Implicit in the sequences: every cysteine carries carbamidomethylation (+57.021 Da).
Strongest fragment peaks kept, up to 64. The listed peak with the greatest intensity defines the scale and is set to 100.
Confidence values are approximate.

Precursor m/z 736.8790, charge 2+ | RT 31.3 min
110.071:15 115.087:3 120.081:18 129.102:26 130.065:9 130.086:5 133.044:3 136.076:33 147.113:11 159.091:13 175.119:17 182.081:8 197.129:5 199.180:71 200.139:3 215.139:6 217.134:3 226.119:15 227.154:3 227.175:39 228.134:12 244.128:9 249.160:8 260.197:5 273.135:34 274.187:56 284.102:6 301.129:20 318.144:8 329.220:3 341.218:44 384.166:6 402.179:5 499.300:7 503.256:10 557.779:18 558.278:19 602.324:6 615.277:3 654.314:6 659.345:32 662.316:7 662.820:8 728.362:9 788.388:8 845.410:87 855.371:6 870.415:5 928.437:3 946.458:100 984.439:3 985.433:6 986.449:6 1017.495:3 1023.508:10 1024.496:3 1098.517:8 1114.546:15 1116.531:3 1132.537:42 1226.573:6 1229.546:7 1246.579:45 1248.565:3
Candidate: LINWTGEGVNDVR
Est. probability: 99%
Other possibilities: none
Error: +1.0 ppm | Matched intensity: 66% | Cleavages seen: 10 of 12 | Protein: Drebrin-like protein (DBNL, Q9UJU6) | Position in protein: 81-93 | Taxon: Homo sapiens | Neutral mass: 1471.743 Da | Order not shown by the fragments: N10-D11
Marked peaks:
946.458 y9
845.410 y8
199.180 a2
274.187 y2
1246.579 y11
341.218 b3
1132.537 y10
227.175 b2
273.135 int NW-CO
659.345 y6
301.129 int NW
175.119 y1
159.091 W immonium
228.134 int IN
503.256 y4
728.362 precursor-NH3++
788.388 y7
1229.546 y11-NH3
384.166 int NWT-H2O
602.324 y5
402.179 int NWT
615.277 y11-NH3++
200.139 int IN-CO

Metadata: Species sampled: Homo sapiens. Conditions of this sample: run type: fraction series; strain: Hep3B; material: cells; health: hepatocellular carcinoma; method: Q Exactive, data-dependent LC-MS/MS; fraction: fraction 10. Fragmented by HCD.